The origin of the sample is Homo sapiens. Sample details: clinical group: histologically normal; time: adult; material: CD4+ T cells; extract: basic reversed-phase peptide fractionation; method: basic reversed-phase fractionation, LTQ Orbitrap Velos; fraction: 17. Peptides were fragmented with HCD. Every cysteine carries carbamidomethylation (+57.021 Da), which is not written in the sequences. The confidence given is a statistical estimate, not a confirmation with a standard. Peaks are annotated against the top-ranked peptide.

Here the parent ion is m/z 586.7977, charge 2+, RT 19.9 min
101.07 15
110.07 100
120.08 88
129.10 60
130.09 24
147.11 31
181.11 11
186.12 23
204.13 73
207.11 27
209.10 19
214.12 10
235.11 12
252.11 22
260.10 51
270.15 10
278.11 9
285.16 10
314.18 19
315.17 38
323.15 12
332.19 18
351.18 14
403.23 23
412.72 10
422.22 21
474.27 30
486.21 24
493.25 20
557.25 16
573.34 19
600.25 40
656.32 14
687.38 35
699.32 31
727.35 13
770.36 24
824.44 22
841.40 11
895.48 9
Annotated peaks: y1 +K 147.11, y2 +G 204.13, y3 +Q 332.19, y4 +A 403.23, y5 +A 474.27, y6 +V 573.34, y7 +N 687.38, y8 +H 824.44, y8++ 412.72, y9 +A 895.48, b2 +[+43.0058]-SF 278.11, b4 +AH 486.21, b5 +N 600.25, b6 +V 699.32, b7 +A 770.36, b8 +A 841.40, y1-H2O 129.10, y1-NH3 130.09, y2-H2O 186.12, y3-H2O 314.18, y3-NH3 315.17, b2-H2O 260.10, internal AH-CO 181.11, internal AH 209.10, internal NV 214.12, internal HN 252.11, internal NVA 285.16, internal AHN 323.15, internal HNV 351.18, internal AHNV 422.22, imm Q 101.07, imm H 110.07, imm F 120.08
Candidate: [+43.0058]-SFAHNVAAQGK
Match probability: 99%
Modifications: carbamylation on the N-terminus | Calculated monoisotopic mass: 1171.5734 Da | Mass error: +6.3 ppm | Intensity explained: 89% | Cleavages seen: 9 of 10 | Protein's organism: Homo sapiens | Precursor neutral mass: 1171.581 Da